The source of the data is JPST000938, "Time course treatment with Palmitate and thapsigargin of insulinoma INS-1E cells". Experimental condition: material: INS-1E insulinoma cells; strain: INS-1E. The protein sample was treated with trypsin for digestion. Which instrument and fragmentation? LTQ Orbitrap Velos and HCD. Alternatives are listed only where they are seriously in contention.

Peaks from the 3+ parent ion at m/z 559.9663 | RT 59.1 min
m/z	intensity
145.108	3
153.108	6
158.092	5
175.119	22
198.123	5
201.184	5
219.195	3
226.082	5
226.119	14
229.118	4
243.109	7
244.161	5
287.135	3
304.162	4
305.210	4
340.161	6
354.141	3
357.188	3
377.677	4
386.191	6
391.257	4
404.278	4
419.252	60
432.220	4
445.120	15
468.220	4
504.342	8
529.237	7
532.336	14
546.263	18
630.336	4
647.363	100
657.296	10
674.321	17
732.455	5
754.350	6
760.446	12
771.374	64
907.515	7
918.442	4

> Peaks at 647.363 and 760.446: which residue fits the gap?
The match is leucine or isoleucine (L/I): gap 113.083, residue mass 113.084.

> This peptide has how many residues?
Peptide length = 11 residues.

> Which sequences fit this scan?
(+304.21)-NIDLFPQNQER (99%)

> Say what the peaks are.
- 158.092: y1-NH3
- 175.119: y1
- 198.123: int. PQ-CO
- 226.119: int. PQ
- 229.118: int. ID
- 243.109: int. QN
- 287.135: y2-NH3
- 304.162: y2
- 305.210: tag ion
- 340.161: int. PQN
- 377.677: y6-NH3²⁺
- 386.191: y6²⁺
- 391.257: a1
- 419.252: b1
- 432.220: y3
- 468.220: int. PQNQ
- 504.342: a2
- 529.237: y4-NH3
- 532.336: b2
- 546.263: y4
- 647.363: b3
- 657.296: y5-NH3
- 674.321: y5
- 732.455: a4
- 754.350: y6-NH3
- 760.446: b4
- 771.374: y6
- 907.515: b5
- 918.442: y7

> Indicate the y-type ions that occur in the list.
y1, y2, y3, y4, y5, y6 and y7.

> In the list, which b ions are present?
b1, b2, b3, b4 and b5.

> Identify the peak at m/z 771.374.
You are looking at y6 at m/z 771.374, which corresponds to the last 6 residues (PQNQER), charge 1+.